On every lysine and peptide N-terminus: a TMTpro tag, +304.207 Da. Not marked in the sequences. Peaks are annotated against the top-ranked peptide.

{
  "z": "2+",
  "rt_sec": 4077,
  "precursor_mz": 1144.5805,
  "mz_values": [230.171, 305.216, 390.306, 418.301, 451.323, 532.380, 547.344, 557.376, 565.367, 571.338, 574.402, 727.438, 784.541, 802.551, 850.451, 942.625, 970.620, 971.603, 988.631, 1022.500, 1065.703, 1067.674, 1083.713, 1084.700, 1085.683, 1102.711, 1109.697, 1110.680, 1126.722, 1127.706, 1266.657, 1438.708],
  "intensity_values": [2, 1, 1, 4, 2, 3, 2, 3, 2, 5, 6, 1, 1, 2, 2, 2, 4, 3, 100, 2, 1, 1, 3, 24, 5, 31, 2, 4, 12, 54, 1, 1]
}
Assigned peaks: {"451.32": "y1 +K", "565.37": "y2 +N", "1266.66": "y9", "1438.71": "y11 +GD", "418.30": "b1 +L", "547.34": "b2 +E", "850.45": "b5 +TSD", "1022.50": "b7 +GD", "390.31": "a1", "305.22": "whole tag"}
Putative IDs:
1) LETSDGDEEGSAEVNK	0.90
Modifications: only the fixed ones; Formula: C82[13C]14H156N20[15N]4O39; Share of listed intensity explained: 6%; Backbone bonds with an ion: 6 of 15; Protein: Transient receptor potential cation channel subfamily V member 2 (Trpv2, Q9WTR1); Protein's organism: Mus musculus; Residues the ladder does not order: T3-D5, G6-D7, E8-V14

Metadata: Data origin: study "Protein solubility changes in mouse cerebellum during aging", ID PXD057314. Derived from Mus musculus. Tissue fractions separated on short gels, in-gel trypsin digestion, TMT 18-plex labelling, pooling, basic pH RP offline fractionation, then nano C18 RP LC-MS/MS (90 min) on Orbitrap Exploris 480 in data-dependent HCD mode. Experimental condition: run type: fraction series; material: cerebellum; fraction: 30. Protein digestion was performed with trypsin. Spectra from Orbitrap Exploris 480, fragmentation method HCD.